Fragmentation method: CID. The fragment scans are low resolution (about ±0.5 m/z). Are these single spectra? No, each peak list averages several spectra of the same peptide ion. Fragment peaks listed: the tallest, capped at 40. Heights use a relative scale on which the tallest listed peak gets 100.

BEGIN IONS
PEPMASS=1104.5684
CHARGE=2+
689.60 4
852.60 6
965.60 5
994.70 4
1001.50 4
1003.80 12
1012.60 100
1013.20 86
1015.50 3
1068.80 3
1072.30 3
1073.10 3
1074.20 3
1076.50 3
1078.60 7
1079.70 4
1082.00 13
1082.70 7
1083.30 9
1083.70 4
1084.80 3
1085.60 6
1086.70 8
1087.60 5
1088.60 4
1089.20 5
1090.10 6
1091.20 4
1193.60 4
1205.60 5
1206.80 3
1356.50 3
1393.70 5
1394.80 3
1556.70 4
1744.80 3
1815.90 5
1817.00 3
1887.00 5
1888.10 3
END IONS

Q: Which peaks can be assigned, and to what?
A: 852.60 = y8 | 965.60 = y9 | 1078.60 = y10 | 1193.60 = y11 | 1393.70 = y13 | 1556.70 = y14 | 1744.80 = y16 | 1815.90 = y17 | 1887.00 = y18 | 1012.60 = y19^2+ | 1015.50 = b10 | 1003.80 = y19-H2O^2+ | 1079.70 = y10 M+1 | 1394.80 = y13 M+1 | 1817.00 = y17 M+1 | 1888.10 = y18 M+1

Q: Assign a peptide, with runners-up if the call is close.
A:
* SPHAASTYSLDILYSGSGILR: 0.99

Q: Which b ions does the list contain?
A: b10.

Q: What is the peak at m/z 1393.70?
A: The peak at m/z 1393.70 is y13: the last 13 residues (SLDILYSGSGILR), charge 1+.